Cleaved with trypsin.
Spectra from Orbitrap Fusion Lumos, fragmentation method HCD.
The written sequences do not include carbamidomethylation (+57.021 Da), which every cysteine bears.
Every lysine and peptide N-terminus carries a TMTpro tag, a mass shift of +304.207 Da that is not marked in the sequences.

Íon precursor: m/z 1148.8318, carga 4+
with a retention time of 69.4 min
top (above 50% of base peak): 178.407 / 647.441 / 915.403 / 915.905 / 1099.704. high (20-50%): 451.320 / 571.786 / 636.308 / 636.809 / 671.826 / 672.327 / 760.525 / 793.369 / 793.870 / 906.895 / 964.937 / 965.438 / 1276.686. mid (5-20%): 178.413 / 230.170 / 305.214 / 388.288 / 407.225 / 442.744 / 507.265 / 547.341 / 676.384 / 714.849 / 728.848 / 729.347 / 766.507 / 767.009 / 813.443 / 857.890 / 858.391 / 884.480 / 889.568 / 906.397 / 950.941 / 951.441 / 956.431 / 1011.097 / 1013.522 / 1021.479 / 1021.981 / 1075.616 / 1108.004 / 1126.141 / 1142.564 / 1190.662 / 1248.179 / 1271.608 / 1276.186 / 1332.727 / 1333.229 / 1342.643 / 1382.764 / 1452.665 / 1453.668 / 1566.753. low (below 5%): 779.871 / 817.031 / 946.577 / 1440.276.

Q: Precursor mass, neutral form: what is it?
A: The calculation (m/z − 1.00728) × 4 returns 4591.298 Da.

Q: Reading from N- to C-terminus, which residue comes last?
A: That is lysine (K).

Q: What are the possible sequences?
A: LEEHAEEEANEEDVLGDETEEEETKPIELPVK 0.99

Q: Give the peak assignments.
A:
mz,ion
451.32,y1
647.44,y3
760.53,y4
889.57,y5
1099.70,y7
766.51,y8^2
817.03,y9^2
1276.19,y17^2
1332.73,y18^2
547.34,b2
676.38,b3
813.44,b4
407.23,b4^2
884.48,b5
442.74,b5^2
1013.52,b6
507.27,b6^2
1142.56,b7
571.79,b7^2
1271.61,b8
636.31,b8^2
1342.64,b9
671.83,b9^2
728.85,b10^2
793.37,b11^2
857.89,b12^2
915.40,b13^2
964.94,b14^2
1021.48,b15^2
906.40,b13-H2O^2
906.90,b13-NH3^2
956.43,b14-NH3^2
305.21,intact tag
636.81,b8^2 M+1
672.33,b9^2 M+1
729.35,b10^2 M+1
767.01,y8^2 M+1
793.87,b11^2 M+1
858.39,b12^2 M+1
915.91,b13^2 M+1
965.44,b14^2 M+1
1021.98,b15^2 M+1
1276.69,y17^2 M+1
1333.23,y18^2 M+1

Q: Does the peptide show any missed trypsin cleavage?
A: It has none.